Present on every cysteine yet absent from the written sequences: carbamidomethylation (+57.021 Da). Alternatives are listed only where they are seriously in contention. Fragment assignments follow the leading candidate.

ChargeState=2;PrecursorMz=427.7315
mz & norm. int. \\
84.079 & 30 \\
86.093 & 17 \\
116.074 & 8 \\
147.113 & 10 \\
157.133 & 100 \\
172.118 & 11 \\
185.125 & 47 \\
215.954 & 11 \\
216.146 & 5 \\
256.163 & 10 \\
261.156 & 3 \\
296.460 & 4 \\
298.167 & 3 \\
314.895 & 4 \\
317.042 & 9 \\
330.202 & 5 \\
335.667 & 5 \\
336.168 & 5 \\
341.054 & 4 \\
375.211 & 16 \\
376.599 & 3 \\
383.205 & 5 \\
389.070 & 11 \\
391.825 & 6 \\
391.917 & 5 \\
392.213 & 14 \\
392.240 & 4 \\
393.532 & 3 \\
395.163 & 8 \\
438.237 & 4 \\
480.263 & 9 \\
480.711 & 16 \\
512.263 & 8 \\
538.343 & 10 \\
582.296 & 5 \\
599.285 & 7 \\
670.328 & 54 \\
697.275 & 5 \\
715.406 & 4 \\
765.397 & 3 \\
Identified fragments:
y1: 147.113
y3: 375.211
y4: 512.263
y5: 599.285
y6: 670.328
y6++: 335.667
y7++: 392.213
b2: 185.125
b3: 256.163
b5: 480.263
y7-H2O: 765.397
y7-H2O++: 383.205
a2: 157.133
immonium K-NH3: 84.079
immonium L/I: 86.093
Proposed sequence: ALASHPMK, probability 0.99
Calculated monoisotopic mass: 853.4480 Da
Mass error: +0.5 ppm
Share of listed intensity explained: 68%
Bond coverage: 6 of 7
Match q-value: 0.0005
Source protein: 4-hydroxy-4-methyl-2-oxoglutarate aldolase (L484_015139, W9SHH1)

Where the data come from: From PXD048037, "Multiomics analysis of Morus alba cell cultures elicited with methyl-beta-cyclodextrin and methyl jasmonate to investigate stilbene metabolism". The sample was prepared from Morus alba. Peptides were generated by digestion with trypsin. The instrument was 6550 iFunnel Q-TOF LC/MS, and the fragmentation method was CID.